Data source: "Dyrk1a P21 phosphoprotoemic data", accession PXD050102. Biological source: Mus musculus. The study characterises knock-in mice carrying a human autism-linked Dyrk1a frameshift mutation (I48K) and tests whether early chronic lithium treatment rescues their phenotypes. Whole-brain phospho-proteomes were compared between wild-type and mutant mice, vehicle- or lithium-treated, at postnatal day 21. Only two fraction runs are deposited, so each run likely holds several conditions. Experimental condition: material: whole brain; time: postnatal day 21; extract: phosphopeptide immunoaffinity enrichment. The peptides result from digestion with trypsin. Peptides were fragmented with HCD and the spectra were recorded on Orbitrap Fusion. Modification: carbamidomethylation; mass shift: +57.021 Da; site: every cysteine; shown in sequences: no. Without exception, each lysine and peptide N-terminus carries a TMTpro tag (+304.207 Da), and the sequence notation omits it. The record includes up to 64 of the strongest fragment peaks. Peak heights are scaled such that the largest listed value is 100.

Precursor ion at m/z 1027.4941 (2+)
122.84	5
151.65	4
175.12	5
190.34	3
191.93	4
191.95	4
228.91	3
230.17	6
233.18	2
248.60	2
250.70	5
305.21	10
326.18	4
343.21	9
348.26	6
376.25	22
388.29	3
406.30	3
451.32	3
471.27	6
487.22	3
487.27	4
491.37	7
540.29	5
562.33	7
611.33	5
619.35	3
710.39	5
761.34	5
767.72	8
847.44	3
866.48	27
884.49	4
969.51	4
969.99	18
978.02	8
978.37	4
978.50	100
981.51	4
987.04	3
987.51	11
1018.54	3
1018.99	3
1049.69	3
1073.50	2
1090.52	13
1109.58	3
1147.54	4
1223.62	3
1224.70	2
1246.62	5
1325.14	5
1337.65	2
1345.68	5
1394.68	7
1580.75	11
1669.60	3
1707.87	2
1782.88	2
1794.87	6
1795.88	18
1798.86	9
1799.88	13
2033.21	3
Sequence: AWGNNQDGVVAS(+79.97)QPAR - confident
Error: +1.6 ppm; Matched intensity: 58%; Cleavages seen: 11 of 15; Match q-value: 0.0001; Residues whose order the peaks leave open: Q6-D7, A11-S12, P14-A15
Peak annotations:
y1: 175.12
cleaved tag: 305.21
y3-NH3: 326.18
y3: 343.21
a1: 348.26
b1: 376.25
y4: 471.27
y5-H3PO4: 540.29
b2: 562.33
y6-H3PO4: 611.33
b3: 619.35
y7-H3PO4: 710.39
b5: 847.44
y9-H3PO4: 866.48
prec-H3PO4++: 978.50
y10-H3PO4: 981.51
b7-NH3: 1073.50
b7: 1090.52
y11-H3PO4: 1109.58
b8: 1147.54
y12-H3PO4: 1223.62
b9: 1246.62
y13-H3PO4: 1337.65
b10: 1345.68
y14-H3PO4: 1394.68
y15-H3PO4: 1580.75